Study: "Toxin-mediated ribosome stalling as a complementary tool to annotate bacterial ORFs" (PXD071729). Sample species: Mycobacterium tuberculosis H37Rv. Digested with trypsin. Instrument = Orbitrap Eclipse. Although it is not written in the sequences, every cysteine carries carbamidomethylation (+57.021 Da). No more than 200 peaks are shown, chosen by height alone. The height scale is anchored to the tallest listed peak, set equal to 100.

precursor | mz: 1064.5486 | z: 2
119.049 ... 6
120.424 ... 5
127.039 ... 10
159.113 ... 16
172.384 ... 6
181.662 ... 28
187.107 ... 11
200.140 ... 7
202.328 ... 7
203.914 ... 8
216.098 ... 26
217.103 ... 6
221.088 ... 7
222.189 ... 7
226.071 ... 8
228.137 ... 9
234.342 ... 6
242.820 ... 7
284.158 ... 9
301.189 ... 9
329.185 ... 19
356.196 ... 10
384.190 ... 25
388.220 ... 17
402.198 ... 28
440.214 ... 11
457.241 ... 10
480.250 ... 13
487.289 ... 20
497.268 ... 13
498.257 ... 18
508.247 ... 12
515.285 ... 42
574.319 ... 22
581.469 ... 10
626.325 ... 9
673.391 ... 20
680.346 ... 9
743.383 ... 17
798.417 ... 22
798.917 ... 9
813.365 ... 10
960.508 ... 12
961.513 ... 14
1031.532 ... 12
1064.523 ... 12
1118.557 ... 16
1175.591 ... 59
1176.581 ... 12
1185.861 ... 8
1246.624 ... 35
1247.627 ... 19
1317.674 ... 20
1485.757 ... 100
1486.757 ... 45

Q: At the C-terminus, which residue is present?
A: K, lysine.

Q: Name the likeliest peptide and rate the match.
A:
* SVTNIQPAAAGSATADVSVSGPK 0.99

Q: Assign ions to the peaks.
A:
159.113 a2
187.107 b2
200.140 internal NI-28
216.098 internal TN
217.103 internal TN iso1
228.137 internal NI
284.158 y3-17
301.189 y3
329.185 internal TNI
356.196 internal NIQ
384.190 b4-18
388.220 y4
402.198 b4
457.241 internal TNIQ
487.289 y5
497.268 b5-18
498.257 b5-17
515.285 b5
574.319 y6
626.325 b6-17
673.391 y7
743.383 y17^2+
798.417 y18-18^2+
798.917 y18-18^2+ iso1
960.508 y10
961.513 y10 iso1
1031.532 y11
1118.557 y12
1175.591 y13
1246.624 y14
1247.627 y14 iso1
1317.674 y15
1485.757 y17
1486.757 y17 iso1

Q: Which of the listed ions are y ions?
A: y3, y4, y5, y6, y7, y10, y11, y12, y13, y14, y15 and y17.

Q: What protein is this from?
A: Low molecular weight antigen MTB12 (mtb12, P9WIN7), residues 113 to 135.